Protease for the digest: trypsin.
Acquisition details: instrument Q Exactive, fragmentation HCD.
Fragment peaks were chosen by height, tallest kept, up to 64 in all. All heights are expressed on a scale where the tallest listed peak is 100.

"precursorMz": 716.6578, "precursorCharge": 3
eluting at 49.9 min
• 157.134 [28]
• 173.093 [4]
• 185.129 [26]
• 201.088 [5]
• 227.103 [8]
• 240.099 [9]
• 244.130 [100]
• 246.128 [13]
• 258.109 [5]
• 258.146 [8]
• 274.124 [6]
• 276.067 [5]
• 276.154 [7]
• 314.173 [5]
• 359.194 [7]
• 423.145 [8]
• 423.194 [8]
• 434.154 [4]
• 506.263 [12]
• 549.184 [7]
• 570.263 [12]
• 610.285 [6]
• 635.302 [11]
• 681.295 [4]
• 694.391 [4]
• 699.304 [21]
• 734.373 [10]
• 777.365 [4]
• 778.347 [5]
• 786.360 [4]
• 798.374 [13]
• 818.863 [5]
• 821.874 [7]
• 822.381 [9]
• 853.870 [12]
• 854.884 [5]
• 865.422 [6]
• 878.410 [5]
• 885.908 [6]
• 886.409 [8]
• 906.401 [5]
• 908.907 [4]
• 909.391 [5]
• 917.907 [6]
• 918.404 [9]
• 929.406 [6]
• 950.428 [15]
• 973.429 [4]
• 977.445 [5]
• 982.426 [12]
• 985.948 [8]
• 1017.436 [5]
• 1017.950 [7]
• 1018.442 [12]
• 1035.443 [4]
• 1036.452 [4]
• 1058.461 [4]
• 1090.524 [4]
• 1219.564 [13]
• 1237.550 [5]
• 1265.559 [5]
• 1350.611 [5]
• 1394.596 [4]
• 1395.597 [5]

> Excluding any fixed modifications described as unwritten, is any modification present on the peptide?
Yes, this peptide has oxidation on M15.

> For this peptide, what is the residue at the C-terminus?
K (lysine).

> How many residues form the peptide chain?
17 residues.

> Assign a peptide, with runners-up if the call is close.
LAEQAERYEEMVEFM(ox)EK
Posterior probability: 0.99

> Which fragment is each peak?
m/z 276.154: y2
m/z 423.194: y3
m/z 570.263: y4
m/z 699.304: y5
m/z 798.374: y6
m/z 929.406: y7
m/z 1058.461: y8
m/z 853.870: y13(2+)
m/z 917.907: y14(2+)
m/z 982.426: y15(2+)
m/z 1017.950: y16(2+)
m/z 185.129: b2
m/z 314.173: b3
m/z 1090.524: b9
m/z 1219.564: b10
m/z 610.285: b10(2+)
m/z 1350.611: b11
m/z 258.146: y2-18
m/z 359.194: y3-64
m/z 506.263: y4-64
m/z 681.295: y5-18
m/z 734.373: y6-64
m/z 865.422: y7-64
m/z 821.874: y13-64(2+)
m/z 885.908: y14-64(2+)
m/z 908.907: y14-18(2+)
m/z 909.391: y14-17(2+)
m/z 950.428: y15-64(2+)
m/z 973.429: y15-18(2+)
m/z 985.948: y16-64(2+)
m/z 854.884: b14-17(2+)
m/z 157.134: a2
m/z 822.381: y13-64(2+) M+1
m/z 886.409: y14-64(2+) M+1
m/z 918.404: y14(2+) M+1
m/z 1018.442: y16(2+) M+1